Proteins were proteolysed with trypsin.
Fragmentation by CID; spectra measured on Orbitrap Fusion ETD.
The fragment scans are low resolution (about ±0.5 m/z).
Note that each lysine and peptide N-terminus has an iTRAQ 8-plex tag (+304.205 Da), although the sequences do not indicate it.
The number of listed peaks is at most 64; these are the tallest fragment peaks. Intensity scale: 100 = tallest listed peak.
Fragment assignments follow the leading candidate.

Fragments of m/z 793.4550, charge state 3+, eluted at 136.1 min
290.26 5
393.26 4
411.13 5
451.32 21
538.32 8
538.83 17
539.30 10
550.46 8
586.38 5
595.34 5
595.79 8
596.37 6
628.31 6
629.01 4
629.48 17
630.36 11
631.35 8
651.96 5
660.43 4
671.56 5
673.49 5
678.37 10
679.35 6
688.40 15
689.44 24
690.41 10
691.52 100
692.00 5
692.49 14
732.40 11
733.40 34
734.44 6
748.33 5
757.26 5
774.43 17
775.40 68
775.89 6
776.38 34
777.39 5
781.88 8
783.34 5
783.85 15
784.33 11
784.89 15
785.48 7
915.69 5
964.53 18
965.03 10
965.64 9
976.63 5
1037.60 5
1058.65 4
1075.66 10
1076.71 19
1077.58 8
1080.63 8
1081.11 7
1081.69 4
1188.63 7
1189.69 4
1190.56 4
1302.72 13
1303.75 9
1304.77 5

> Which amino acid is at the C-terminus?
Lysine, symbol K.

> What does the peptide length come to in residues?
Residue count: 15.

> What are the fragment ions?
y1 451.32
b7++ 538.32
y6++ 539.30
y2 550.46
y7++ 595.79
b9++ 651.96
y3-H2O 660.43
y3 678.37
b10-H2O++ 691.52
y4-H2O 775.40
b14++ 964.53
b6 976.63
b7 1075.66
y6 1076.71
y6 iso1 1077.58
b8 1188.63
b8 iso1 1189.69
b9 1302.72

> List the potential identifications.
LYQGPIVLNPWDQVK (0.99)

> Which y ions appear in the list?
y1, y2, y3, y6 and y7.

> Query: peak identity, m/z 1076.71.
The annotation at m/z 1076.71 is y6, which stands for the last 6 residues (PWDQVK), charge 1+.

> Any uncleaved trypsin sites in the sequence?
No.